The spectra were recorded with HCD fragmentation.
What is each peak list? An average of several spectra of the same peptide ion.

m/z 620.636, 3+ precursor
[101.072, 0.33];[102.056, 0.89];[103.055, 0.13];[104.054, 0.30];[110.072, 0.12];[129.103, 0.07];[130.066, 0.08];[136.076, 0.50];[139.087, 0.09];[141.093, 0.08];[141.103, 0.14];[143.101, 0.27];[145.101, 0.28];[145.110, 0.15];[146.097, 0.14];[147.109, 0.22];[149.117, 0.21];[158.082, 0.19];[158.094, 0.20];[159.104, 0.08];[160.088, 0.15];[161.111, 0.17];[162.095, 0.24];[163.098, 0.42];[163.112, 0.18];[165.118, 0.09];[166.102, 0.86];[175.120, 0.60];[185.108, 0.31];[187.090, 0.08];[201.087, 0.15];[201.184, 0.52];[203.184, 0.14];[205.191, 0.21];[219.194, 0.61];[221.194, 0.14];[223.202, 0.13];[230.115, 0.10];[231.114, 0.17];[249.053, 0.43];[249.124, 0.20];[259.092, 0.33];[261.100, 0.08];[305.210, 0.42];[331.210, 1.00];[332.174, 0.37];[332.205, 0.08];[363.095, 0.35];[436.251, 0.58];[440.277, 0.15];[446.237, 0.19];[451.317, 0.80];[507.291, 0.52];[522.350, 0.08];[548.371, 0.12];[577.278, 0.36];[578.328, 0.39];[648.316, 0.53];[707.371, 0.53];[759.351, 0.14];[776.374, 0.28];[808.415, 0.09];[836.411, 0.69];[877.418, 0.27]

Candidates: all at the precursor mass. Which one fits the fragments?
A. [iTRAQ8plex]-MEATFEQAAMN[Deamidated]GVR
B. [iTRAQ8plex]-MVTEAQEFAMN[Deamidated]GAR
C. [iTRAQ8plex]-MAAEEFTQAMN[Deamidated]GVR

C = [iTRAQ8plex]-MAAEEFTQAMN[Deamidated]GVR.

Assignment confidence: confident
Ions assigned: 101.072 (imm Q) | 102.056 (imm E) | 104.054 (imm M) | 158.094 (y1-NH3) | 175.120 (y1) | 305.210 (whole tag) | 331.210 (y3) | 436.251 (b1) | 446.237 (y4) | 507.291 (b2) | 577.278 (y5) | 578.328 (b3) | 648.316 (y6) | 707.371 (b4) | 759.351 (y7-NH3) | 776.374 (y7) | 808.415 (a5) | 836.411 (b5) | 877.418 (y8)